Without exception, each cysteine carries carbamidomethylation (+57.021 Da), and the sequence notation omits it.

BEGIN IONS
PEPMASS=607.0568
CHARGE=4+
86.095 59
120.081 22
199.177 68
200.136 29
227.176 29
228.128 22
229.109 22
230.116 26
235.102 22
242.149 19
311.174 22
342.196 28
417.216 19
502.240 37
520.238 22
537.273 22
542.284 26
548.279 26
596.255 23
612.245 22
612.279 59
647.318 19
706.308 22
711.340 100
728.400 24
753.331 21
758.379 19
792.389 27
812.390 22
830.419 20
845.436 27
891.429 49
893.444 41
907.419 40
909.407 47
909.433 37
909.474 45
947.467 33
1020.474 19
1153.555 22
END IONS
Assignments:
86.10  immonium L/I
120.08  immonium F
199.18  a2
227.18  b2
342.20  b3
548.28  y5-CH4SO
612.28  y5
711.34  y6
728.40  b7-H2O
812.39  y7
845.44  y8-CH4SO
891.43  y8-H2O
909.43  y8
947.47  b9
1020.47  y9-NH3
Peptide call: LLDFGSLSNLQVTQPTVGM(+15.99)NFK, probability 90%
Formula: C108H173N27O34S | Theoretical neutral mass: 2424.2359 Da | Precursor mass error: -15.6 ppm | Share of listed intensity explained: 48% | Backbone bonds with an ion: 7 of 21 | From protein: Small ribosomal subunit protein eS17 (RPS17, P08708) | Residues: 108-129 | Taxon: Homo sapiens | Observed mass: 2424.198 Da | Order taken from the database: F4-N9, L10-Q14, G18-K22

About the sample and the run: Taxonomy: Homo sapiens. Sample details: strain: 201B7 induced pluripotent stem cell line (passage 32); material: cell lysate tryptic digest. The digesting enzyme was trypsin. The measurements were made on TripleTOF 5600.